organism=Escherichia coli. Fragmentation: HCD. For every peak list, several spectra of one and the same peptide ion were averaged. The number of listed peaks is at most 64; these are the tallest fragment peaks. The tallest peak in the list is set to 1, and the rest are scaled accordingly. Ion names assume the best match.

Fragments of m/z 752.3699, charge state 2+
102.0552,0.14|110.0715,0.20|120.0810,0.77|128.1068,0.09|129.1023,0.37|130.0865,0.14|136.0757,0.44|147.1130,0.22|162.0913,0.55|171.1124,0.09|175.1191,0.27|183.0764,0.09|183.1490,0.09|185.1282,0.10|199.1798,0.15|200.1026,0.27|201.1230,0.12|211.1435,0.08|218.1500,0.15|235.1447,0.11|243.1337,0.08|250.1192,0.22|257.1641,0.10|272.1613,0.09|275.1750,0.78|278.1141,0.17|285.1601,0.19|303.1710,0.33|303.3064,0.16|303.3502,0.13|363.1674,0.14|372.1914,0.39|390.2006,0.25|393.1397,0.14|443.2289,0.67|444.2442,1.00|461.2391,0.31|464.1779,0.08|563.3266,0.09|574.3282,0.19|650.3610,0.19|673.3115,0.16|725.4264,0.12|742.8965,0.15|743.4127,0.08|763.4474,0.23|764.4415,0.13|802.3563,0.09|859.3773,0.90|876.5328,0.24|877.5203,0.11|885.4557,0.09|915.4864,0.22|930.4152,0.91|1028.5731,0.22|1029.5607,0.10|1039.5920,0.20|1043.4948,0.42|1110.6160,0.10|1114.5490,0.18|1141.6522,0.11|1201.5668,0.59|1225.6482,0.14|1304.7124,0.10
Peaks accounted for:
y1: 147.1130
y2: 218.1500
y4: 444.2442
y6: 673.3115
y7: 802.3563
y8: 859.3773
y9: 930.4152
y10: 1043.4948
y11: 1114.5490
y12: 1201.5668
b2: 303.1710
b3: 390.2006
b4: 461.2391
b5: 574.3282
y1-H2O: 129.1023
y1-NH3: 130.0865
y2-NH3: 201.1230
b2-H2O: 285.1601
b3-H2O: 372.1914
b4-H2O: 443.2289
a1: 162.0913
a2: 275.1750
int. AL: 185.1282
int. LSA: 272.1613
imm. E: 102.0552
imm. F: 120.0810
Best hit: (+42.01)-FLSALAGENDPEAK (prob. 0.99)
PTMs: acetylation on the N-terminus | Elemental formula: C66H102N16O24 | Calculated monoisotopic mass: 1502.7253 Da | Backbone bonds with an ion: 10 of 13 | Species: Escherichia coli | Order not fixed by the main ion series: F1-L2, N9-D10, P11-E12